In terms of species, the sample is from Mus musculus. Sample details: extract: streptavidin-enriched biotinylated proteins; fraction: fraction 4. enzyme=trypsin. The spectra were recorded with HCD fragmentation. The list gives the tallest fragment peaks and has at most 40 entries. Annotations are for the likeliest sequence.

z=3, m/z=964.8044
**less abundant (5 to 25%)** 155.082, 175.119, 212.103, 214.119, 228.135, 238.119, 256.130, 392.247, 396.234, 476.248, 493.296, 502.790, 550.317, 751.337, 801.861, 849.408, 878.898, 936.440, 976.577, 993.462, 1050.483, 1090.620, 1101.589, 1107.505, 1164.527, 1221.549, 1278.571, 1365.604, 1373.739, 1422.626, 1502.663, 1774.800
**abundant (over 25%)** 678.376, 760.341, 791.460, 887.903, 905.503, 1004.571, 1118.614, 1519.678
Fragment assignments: y1+ +R = 175.119, y4+ +TAE = 476.248, y8+ = 849.408, y9+ +S = 936.440, y10+ +G = 993.462, y11+ +G = 1050.483, y12+ +G = 1107.505, y13+ +G = 1164.527, y14+ +G = 1221.549, y15+ +G = 1278.571, y16+ +S = 1365.604, y17+ +G = 1422.626, y18+ +P = 1519.678, y18++ = 760.341, y21+ +PGT = 1774.800, y21++ = 887.903, b1+ +(tmtpro)-S = 392.247, b2+ +T = 493.296, b3+ +G = 550.317, b4+ +Q = 678.376, b5+ +L = 791.460, b6+ +N = 905.503, b7+ +V = 1004.571, b8+ +N = 1118.614, b11+ +PGT = 1373.739, y18-NH3+ = 1502.663, y18-H2O++ = 751.337, y19-H2O++ = 801.861, y21-H2O++ = 878.898, b8-NH3+ = 1101.589, a7+ = 976.577, a8+ = 1090.620, internal PG = 155.082, internal NP = 212.103, internal NV = 214.119, internal LN = 228.135, internal PGT-H2O = 238.119, internal PGT = 256.130
Candidate peptides:
1) (tmtpro)-STGQLNVNPGTPGSGGGGGGSGNTTTAER	very strong, 99%
PTMs: a TMTpro tag on the N-terminus
Theoretical neutral mass: 2891.3930 Da
Cleavages seen: 21 of 28
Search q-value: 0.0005
Measured neutral mass: 2891.391 Da
Order not shown by the fragments: P9-T11, G22-T25, T26-E28